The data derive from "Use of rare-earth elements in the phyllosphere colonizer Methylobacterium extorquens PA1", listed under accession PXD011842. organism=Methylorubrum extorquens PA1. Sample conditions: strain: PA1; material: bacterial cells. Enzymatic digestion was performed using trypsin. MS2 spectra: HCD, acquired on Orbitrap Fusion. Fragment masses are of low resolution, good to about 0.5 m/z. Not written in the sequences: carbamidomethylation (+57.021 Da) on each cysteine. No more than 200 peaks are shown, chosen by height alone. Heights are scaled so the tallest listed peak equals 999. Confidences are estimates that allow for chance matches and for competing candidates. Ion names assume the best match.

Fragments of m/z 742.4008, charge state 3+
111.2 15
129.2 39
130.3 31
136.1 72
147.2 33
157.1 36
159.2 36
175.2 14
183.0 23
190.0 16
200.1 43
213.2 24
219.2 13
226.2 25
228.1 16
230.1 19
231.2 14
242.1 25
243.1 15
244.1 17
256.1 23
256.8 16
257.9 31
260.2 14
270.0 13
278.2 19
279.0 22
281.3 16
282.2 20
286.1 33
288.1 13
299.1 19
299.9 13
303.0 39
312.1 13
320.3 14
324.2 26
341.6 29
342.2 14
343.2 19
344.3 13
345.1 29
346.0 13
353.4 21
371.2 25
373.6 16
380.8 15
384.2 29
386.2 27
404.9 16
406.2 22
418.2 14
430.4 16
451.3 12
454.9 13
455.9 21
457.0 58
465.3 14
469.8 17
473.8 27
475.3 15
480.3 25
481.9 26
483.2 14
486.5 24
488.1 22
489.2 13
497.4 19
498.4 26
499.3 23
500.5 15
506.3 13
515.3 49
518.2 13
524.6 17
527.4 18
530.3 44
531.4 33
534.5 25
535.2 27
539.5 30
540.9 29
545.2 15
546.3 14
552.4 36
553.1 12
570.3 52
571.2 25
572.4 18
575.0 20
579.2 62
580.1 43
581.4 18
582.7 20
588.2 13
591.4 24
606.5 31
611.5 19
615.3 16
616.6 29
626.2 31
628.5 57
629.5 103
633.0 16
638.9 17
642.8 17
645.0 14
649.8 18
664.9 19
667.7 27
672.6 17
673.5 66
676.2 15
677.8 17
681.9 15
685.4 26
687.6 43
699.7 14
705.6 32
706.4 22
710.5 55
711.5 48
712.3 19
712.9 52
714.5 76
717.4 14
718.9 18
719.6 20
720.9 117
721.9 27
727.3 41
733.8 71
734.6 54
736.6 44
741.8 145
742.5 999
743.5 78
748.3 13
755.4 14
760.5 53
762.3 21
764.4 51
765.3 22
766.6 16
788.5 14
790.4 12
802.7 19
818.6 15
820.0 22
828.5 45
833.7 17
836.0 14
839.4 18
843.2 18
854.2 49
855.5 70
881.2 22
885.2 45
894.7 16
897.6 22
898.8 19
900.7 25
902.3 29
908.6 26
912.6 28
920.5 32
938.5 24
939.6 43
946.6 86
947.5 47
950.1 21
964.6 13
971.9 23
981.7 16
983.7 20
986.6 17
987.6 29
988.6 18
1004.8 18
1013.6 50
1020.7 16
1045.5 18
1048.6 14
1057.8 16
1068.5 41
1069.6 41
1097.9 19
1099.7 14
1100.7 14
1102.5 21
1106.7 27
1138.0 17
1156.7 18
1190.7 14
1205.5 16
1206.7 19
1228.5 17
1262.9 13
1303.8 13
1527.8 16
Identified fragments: y1-18 129.2, y1 147.2, imm(W) 159.2, b2 200.1, y2 303.0, b3 386.2, y3 418.2, y4 515.3, b5 570.3, b5 M+1 571.2, y6 673.5, y13^2 687.6, b14^2 733.8, precursor-18^3 736.6, y7 760.5, y15^2 764.4, y16^2 828.5, y17^2 885.2, y18^2 920.5, y8 946.6, y8 M+1 947.5, y19^2 1013.6, y9 1045.5, y10 1102.5, y15 1527.8
Hits: {"AQWALKPGGTLGVWSGTPDRK": 0.99}
Modifications: none; Formula: C101H157N29O28; Precursor mass error: +2.4 ppm; Intensity explained: 16%; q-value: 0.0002; Precursor neutral mass: 2224.181 Da